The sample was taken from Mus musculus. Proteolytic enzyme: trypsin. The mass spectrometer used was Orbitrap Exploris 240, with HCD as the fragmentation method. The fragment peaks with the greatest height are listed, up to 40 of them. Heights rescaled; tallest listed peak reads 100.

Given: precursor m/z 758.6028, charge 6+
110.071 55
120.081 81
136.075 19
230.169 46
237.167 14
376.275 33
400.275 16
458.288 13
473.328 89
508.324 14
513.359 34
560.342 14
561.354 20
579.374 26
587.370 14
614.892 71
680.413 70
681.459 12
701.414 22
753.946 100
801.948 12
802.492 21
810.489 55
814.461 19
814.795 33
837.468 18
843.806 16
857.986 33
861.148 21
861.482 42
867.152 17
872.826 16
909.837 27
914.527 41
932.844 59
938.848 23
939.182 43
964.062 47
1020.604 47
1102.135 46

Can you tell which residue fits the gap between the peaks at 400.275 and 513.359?
The match is leucine or isoleucine (L/I): gap 113.084, residue mass 113.084.

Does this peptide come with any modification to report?
Yes, record a TMT 6/10/11-plex tag on the N-terminus, carbamidomethylation on C7, a TMT 6/10/11-plex tag on K29 and a TMT 6/10/11-plex tag on K34.

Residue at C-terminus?
Residue: lysine (K).

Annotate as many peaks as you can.
y1 = 376.275 | y2 = 473.328 | y2++ = 237.167 | y3 = 587.370 | y4 = 701.414 | y6++ = 579.374 | y7++ = 614.892 | y8++ = 680.413 | y9++ = 753.946 | y10++ = 810.489 | b2 = 400.275 | b3 = 513.359 | b13++ = 857.986 | b14++ = 914.527 | b15++ = 964.062 | b16++ = 1020.604 | b17++ = 1102.135 | b19+++ = 814.461 | b21+++ = 867.152 | b22+++ = 909.837 | b23+++ = 938.848 | MAK[TMT6plex] internal = 560.342 | imm. H = 110.071 | imm. F = 120.081 | imm. Y = 136.075 | tag ion = 230.169 | b19+++ isotope = 814.795 | b23+++ isotope = 939.182

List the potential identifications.
[TMT6plex]-AVLPAVC[Carbamidomethyl]FNRPFLIVIYHTSAQSILFMAK[TMT6plex]VNNPK[TMT6plex], probability 99%

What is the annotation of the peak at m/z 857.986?
Assignment for m/z 857.986: b13++, i.e. the first 13 residues (AVLPAVCFNRPFL), charge 2+.

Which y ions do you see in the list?
y1, y2, y3, y4, y6, y7, y8, y9 and y10.